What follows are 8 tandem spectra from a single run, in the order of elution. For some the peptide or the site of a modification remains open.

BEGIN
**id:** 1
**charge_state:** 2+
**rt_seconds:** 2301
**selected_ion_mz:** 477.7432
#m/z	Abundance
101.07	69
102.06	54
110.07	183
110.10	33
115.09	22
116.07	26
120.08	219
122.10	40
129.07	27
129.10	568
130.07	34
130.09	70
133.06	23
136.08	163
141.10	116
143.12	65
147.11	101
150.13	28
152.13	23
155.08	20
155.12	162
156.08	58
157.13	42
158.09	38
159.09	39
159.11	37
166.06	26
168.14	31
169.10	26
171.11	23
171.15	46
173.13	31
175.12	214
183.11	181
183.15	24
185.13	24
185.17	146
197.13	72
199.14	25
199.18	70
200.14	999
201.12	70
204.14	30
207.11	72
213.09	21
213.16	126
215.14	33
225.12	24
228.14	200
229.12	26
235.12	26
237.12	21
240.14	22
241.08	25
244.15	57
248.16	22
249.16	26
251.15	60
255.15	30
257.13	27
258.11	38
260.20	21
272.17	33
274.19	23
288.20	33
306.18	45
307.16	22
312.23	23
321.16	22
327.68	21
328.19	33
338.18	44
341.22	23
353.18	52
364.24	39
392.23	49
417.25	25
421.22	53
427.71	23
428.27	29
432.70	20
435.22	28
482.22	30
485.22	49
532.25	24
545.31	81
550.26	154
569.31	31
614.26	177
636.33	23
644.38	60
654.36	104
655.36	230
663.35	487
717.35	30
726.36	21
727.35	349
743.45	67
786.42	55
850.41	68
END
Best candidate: NIIEM[Oxidation]YR (very high, 99%)
PTMs: oxidation on M5
Protein's organism: Homo sapiens
Observed mass: 953.472 Da
Termini: one end was not made by the enzyme
Ions assigned: 175.12 = y1; 338.18 = y2; 485.22 = y3; 614.26 = y4; 727.35 = y5; 228.14 = b2; 341.22 = b3; 158.09 = y1-NH3; 321.16 = y2-NH3; 421.22 = y3-CH4SO; 550.26 = y4-CH4SO; 663.35 = y5-CH4SO; 200.14 = a2; 102.06 = imm(E); 136.08 = imm(Y)

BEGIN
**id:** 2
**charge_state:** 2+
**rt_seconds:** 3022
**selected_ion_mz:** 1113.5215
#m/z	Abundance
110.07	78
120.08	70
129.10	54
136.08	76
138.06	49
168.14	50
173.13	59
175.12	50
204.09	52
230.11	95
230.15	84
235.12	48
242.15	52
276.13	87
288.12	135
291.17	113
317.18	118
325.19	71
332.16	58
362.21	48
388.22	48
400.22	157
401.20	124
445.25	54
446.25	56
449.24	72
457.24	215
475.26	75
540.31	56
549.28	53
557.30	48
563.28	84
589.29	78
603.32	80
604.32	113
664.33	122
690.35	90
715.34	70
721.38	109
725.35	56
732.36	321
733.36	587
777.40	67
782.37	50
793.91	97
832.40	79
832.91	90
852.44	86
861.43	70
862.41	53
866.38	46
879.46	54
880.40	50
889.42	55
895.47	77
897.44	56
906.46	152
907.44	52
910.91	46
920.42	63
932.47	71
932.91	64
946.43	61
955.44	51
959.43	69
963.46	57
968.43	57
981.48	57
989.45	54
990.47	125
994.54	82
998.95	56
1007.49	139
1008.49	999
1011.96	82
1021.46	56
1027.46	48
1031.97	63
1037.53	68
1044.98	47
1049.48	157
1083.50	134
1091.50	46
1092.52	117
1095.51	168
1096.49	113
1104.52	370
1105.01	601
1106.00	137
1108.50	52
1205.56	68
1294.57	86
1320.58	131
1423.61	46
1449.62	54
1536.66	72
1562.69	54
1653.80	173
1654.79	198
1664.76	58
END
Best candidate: [Delta:H(2)C(2)]-HAEQERDELADEITNSASGK (low, 55%)
Observed mass: 2225.028 Da
Ions assigned: 291.17 = y3; 362.21 = y4; 449.24 = y5; 563.28 = y6; 664.33 = y7; 777.40 = y8; 906.46 = y9; 1021.46 = y10; 1092.52 = y11; 725.35 = y14++; 1031.97 = y19++; 235.12 = b2; 1205.56 = b10; 1320.58 = b11; 1449.62 = b12; 1562.69 = b13; 832.40 = b14++; 932.91 = b16++; 968.43 = b17++; 1011.96 = b18++; 129.10 = y1-H2O; 889.42 = y9-NH3; 880.40 = b15-H2O++; 959.43 = b17-H2O++; 1104.52 = p-H2O++; 1105.01 = p-NH3++; 110.07 = imm(H)

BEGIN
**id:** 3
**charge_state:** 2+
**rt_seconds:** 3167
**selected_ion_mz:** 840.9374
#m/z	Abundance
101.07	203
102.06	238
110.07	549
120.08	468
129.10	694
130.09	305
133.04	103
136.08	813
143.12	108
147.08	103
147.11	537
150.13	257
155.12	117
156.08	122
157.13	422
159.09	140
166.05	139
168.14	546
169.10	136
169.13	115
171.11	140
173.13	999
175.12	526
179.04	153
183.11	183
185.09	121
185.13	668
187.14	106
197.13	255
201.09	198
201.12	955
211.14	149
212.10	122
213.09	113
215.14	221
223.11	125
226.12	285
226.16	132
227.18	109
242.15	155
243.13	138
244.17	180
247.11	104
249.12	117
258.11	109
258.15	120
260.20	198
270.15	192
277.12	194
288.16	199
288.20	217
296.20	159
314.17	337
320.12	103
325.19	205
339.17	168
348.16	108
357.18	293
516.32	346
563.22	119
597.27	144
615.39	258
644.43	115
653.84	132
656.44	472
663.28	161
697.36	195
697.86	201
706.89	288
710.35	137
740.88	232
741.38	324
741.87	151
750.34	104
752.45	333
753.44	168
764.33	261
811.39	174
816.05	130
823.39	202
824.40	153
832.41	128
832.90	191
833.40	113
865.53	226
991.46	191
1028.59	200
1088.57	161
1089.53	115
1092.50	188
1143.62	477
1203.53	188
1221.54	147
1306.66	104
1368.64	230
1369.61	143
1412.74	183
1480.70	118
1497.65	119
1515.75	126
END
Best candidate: SLSSYN[Deamidated]YIHVGAQLK (very high, 99%)
PTMs: deamidation on N6
Protein's organism: Homo sapiens
Observed mass: 1679.860 Da
Ions assigned: 147.11 = y1; 260.20 = y2; 516.32 = y5; 615.39 = y6; 752.45 = y7; 865.53 = y8; 1028.59 = y9; 1143.62 = y10; 1306.66 = y11; 653.84 = y11++; 697.36 = y12++; 740.88 = y13++; 201.12 = b2; 288.16 = b3; 129.10 = y1-H2O; 130.09 = y1-NH3; 183.11 = b2-H2O; 270.15 = b3-H2O; 357.18 = b4-H2O; 173.13 = a2; 832.41 = p-NH3++; 101.07 = imm(Q); 110.07 = imm(H); 136.08 = imm(Y); 697.86 = y12++ M+1; 741.38 = y13++ M+1; 832.90 = p-NH3++ M+1

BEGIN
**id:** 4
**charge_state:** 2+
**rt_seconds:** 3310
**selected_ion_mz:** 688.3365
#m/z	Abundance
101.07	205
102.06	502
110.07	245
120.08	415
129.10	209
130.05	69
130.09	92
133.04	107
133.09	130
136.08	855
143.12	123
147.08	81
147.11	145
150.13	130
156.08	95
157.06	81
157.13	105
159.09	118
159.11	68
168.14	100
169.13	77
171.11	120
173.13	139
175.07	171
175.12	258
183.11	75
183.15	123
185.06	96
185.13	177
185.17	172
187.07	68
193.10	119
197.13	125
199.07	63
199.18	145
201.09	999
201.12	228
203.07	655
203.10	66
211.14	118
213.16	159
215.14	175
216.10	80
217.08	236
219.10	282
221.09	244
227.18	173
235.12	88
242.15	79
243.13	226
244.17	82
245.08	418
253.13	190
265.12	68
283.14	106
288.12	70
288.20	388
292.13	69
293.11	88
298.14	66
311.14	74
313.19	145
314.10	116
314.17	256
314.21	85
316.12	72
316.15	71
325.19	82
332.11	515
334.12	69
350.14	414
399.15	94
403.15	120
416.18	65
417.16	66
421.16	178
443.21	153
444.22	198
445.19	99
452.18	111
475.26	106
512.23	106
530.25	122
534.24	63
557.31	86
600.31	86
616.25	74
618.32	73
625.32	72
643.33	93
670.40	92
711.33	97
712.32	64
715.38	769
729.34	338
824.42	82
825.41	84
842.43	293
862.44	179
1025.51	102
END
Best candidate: IAQSEAELISDEA (very high, 99%)
PTMs: none
Protein's organism: Homo sapiens
Observed mass: 1374.658 Da
Termini: one end was not made by the enzyme
Ions assigned: 219.10 = y2; 334.12 = y3; 421.16 = y4; 534.24 = y5; 185.13 = b2; 313.19 = b3; 729.34 = b7; 842.43 = b8; 201.09 = y2-H2O; 316.12 = y3-H2O; 403.15 = y4-H2O; 512.23 = b5-NH3; 711.33 = b7-H2O; 712.32 = b7-NH3; 824.42 = b8-H2O; 1025.51 = b10-NH3; 157.13 = a2; 288.12 = int. SEA; 298.14 = int. ISD-H2O; 314.10 = int. SDE-H2O; 314.17 = int. AEL; 314.21 = int. LIS; 316.15 = int. ISD; 332.11 = int. SDE; 416.18 = int. AQSE; 443.21 = int. EAEL; 445.19 = int. ISDE; 101.07 = imm(Q); 102.06 = imm(E)

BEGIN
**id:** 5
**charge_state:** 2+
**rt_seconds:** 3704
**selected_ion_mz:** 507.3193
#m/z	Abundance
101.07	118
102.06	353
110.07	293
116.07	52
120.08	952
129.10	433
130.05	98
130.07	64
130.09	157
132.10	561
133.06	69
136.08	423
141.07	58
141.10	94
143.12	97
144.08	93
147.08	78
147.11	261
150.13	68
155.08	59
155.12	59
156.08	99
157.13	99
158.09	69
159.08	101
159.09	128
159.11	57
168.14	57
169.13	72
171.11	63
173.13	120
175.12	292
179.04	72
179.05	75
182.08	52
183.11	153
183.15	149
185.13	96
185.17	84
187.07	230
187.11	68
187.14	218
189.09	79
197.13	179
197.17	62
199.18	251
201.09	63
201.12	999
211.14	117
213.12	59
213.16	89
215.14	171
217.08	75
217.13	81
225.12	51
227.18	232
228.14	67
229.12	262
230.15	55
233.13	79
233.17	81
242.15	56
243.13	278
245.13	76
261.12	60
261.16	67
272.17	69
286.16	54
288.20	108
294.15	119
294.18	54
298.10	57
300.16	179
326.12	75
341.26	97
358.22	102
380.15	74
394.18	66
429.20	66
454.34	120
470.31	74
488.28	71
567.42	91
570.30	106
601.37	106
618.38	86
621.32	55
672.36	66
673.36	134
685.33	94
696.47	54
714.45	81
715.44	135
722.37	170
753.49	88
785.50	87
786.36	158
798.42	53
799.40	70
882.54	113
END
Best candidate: KLVILEGEL (moderate, 80%)
Observed mass: 1012.624 Da
Ions assigned: 132.10 = y1; 341.26 = b3; 454.34 = b4; 567.42 = b5; 696.47 = b6; 753.49 = b7; 882.54 = b8; 243.13 = y2-H2O; 300.16 = y3-H2O; 429.20 = y4-H2O; 102.06 = imm(E)

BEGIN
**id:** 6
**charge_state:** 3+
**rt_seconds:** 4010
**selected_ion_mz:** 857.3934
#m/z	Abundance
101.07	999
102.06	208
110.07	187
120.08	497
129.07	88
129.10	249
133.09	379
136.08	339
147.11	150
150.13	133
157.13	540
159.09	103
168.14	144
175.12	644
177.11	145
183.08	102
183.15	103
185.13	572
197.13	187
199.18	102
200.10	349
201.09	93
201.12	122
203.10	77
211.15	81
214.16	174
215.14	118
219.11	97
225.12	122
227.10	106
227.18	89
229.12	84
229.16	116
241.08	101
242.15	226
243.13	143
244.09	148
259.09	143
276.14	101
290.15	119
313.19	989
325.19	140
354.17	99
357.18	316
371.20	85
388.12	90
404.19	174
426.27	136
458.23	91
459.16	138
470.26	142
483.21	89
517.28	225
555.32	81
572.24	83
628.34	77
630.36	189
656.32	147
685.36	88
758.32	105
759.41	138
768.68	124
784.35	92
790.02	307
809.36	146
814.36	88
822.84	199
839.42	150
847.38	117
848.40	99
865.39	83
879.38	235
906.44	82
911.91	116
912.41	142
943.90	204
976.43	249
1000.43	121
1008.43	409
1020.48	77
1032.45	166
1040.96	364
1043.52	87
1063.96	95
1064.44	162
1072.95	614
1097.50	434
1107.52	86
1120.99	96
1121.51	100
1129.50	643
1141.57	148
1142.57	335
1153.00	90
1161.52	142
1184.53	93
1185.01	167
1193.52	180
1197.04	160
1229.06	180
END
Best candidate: IAQLEEELEEEQSNM[Oxidation]ELLNDR, carrying a sodium ion in place of a proton (+21.982 Da) at an undetermined site (high, 90%)
Protein's organism: Homo sapiens
Observed mass: 2569.158 Da
Ions assigned: 175.12 = y1; 290.15 = y2; 404.19 = y3; 517.28 = y4; 630.36 = y5; 759.41 = y6; 906.44 = y7; 1020.48 = y8; 1107.52 = y9; 758.32 = y12++; 822.84 = y13++; 879.38 = y14++; 943.90 = y15++; 1008.43 = y16++; 1072.95 = y17++; 1129.50 = y18++; 1193.52 = y19++; 1229.06 = y20++; 185.13 = b2; 313.19 = b3; 426.27 = b4; 555.32 = b5; 371.20 = y6-H2O++; 1043.52 = y9-CH4SO; 911.91 = y15-CH4SO++; 976.43 = y16-CH4SO++; 1040.96 = y17-CH4SO++; 1063.96 = y17-H2O++; 1064.44 = y17-NH3++; 1097.50 = y18-CH4SO++; 1120.99 = y18-NH3++; 1161.52 = y19-CH4SO++; 1184.53 = y19-H2O++; 1185.01 = y19-NH3++; 1197.04 = y20-CH4SO++; 157.13 = a2; 470.26 = int. ELLN; 101.07 = imm(Q); 102.06 = imm(E); 912.41 = y15-CH4SO++ M+1

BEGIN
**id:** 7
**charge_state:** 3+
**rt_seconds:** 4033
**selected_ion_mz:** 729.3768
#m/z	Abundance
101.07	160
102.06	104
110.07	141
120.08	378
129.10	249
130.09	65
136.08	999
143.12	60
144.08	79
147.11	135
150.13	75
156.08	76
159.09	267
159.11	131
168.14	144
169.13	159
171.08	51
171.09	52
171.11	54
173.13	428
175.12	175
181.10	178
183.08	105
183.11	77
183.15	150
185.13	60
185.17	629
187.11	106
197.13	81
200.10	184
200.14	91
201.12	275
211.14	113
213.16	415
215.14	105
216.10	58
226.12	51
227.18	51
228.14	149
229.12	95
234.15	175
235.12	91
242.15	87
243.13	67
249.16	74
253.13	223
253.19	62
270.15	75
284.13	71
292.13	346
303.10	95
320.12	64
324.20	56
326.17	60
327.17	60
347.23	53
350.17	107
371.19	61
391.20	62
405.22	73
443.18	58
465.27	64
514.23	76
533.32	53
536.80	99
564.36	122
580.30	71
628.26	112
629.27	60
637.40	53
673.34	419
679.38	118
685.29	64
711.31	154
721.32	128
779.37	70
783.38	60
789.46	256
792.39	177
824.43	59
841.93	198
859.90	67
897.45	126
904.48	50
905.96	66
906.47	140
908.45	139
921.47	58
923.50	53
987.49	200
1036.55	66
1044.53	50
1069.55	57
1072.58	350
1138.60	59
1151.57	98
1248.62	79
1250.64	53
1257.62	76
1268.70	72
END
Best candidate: VLYQVEGFVDKNN[Deamidated]DLLYR (low, 60%); or VLYQVEGFVDKN[Deamidated]NDLLYR (low, 40%)
Protein's organism: Homo sapiens
Observed mass: 2185.109 Da
Ions assigned (best match): 175.12 = y1; 564.36 = y4; 679.38 = y5; 908.45 = y7; 1036.55 = y8; 1151.57 = y9; 1250.64 = y10; 792.39 = y13++; 841.93 = y14++; 905.96 = y15++; 987.49 = y16++; 213.16 = b2; 897.45 = y15-NH3++; 185.17 = a2; 391.20 = int. YQV; 405.22 = int. LYQ; 101.07 = imm(Q); 102.06 = imm(E); 120.08 = imm(F); 136.08 = imm(Y); 906.47 = y15++ M+1

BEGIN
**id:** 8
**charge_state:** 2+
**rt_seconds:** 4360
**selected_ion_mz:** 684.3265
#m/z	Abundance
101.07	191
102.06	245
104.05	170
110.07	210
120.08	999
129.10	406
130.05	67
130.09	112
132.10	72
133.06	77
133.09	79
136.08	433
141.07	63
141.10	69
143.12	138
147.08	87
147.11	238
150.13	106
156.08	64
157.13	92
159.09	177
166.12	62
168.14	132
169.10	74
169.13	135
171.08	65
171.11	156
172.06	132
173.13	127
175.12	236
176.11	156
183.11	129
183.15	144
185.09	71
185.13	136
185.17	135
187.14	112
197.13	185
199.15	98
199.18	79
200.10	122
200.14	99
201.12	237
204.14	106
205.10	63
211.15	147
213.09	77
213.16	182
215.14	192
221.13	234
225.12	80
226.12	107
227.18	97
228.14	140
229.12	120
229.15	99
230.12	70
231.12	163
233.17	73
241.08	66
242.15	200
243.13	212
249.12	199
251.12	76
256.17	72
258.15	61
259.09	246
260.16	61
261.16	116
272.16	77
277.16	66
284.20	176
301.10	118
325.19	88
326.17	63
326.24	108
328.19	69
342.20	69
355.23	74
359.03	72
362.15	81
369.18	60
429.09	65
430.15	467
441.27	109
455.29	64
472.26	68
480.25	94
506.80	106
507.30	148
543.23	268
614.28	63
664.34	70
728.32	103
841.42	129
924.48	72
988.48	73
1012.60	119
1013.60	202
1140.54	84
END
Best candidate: FTMFLTM[Oxidation]FGEK (high, 90%)
PTMs: oxidation on M7
Observed mass: 1366.638 Da
Termini: one end was not made by the enzyme
Ions assigned: 147.11 = y1; 480.25 = y4; 728.32 = y6; 841.42 = y7; 988.48 = y8; 249.12 = b2; 129.10 = y1-H2O; 130.09 = y1-NH3; 258.15 = y2-H2O; 664.34 = y6-CH4SO; 231.12 = b2-H2O; 362.15 = b3-H2O; 221.13 = a2; 102.06 = imm(E); 104.05 = imm(M); 120.08 = imm(F)

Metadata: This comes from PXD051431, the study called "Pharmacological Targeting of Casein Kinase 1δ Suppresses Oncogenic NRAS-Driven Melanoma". Species of origin: Homo sapiens. The study asks how oncogenic NRAS Q61 mutants are stabilised in melanoma and identifies CK1δ and the deubiquitinase USP46 as regulators. Tandem affinity purification coupled to mass spectrometry was used to find interactors of FLAG-S-tagged NRAS Q61R and USP46, compared with an empty vector control, in melanoma cells. The protease here was trypsin. Recorded with HCD fragmentation (instrument: Q Exactive).